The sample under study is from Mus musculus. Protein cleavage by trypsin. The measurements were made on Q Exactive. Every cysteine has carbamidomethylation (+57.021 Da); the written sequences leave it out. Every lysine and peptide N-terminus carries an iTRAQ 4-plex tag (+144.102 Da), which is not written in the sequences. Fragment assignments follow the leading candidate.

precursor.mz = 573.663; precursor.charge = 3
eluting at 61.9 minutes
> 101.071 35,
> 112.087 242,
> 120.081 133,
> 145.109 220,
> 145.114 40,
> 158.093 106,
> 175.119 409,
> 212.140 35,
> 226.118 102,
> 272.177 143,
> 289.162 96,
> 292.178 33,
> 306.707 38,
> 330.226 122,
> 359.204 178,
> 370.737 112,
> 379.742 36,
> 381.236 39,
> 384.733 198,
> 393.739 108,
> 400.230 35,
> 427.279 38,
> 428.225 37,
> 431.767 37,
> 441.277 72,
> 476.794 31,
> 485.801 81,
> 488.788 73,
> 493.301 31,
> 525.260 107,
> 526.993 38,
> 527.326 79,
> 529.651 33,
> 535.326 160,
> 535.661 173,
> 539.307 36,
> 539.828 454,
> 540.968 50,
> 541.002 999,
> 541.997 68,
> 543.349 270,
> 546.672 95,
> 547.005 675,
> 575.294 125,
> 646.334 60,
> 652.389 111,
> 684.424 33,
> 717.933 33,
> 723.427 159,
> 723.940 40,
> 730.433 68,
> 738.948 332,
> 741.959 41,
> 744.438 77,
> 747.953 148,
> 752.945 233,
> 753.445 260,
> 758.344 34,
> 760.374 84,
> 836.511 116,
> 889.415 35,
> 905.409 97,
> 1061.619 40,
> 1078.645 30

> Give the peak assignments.
* 101.071 = imm Q
* 112.087 = imm R-NH3
* 145.109 = cleaved tag
* 158.093 = y1-NH3
* 175.119 = y1
* 226.118 = internal PQ
* 272.177 = y2
* 370.737 = y6++
* 384.733 = b5-H3PO4++
* 400.230 = y3
* 427.279 = y7++
* 441.277 = b6-H3PO4++
* 476.794 = b7-H3PO4++
* 539.307 = y4-NH3
* 539.828 = y9++
* 541.002 = precursor-H3PO4+++
* 543.349 = b3-H3PO4
* 652.389 = y5-NH3
* 723.427 = y6-NH3
* 723.940 = b11-H3PO4++
* 836.511 = y7-NH3
* 1061.619 = y9-NH3
* 1078.645 = y9

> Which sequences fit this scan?
GKS(ph)PQLALRQPR
ID confidence: secure, 99%